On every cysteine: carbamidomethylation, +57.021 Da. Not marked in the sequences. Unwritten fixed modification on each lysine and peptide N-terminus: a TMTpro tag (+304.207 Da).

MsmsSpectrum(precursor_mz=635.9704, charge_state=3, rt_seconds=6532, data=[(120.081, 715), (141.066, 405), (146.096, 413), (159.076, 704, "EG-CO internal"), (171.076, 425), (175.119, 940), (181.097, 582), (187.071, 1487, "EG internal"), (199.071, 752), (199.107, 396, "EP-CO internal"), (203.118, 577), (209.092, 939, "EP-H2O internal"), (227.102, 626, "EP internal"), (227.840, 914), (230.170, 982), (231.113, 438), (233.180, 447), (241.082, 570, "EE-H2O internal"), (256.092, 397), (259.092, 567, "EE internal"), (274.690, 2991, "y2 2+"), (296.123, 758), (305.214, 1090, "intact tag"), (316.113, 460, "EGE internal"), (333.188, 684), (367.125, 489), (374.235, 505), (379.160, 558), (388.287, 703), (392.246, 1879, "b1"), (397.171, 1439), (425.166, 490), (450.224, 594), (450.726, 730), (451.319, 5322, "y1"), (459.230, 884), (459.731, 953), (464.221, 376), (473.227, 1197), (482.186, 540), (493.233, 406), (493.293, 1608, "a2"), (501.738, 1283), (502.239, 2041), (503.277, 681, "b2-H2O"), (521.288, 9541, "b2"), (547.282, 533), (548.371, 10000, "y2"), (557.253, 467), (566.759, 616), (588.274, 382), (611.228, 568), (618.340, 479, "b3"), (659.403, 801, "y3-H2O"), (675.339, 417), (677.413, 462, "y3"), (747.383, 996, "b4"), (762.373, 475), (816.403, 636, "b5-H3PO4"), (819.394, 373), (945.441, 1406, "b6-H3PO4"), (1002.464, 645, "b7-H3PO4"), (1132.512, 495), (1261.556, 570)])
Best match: SEPES(ph)EGEEPK
Estimated confidence: confident, 99%
Modified residues: phosphorylation on S5
Chemical formula: C65[13C]14H127N14[15N]4O33P
Monoisotopic mass: 1904.8902 Da
Precursor mass error: -0.4 ppm
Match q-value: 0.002
Species: Homo sapiens

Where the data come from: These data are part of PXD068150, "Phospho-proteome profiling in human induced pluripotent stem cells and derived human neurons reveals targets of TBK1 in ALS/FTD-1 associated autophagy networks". Biological source: Homo sapiens. The sample: method: TMTpro 18-plex, Orbitrap HCD MS2. The proteins were cleaved with trypsin. Fragmentation: HCD.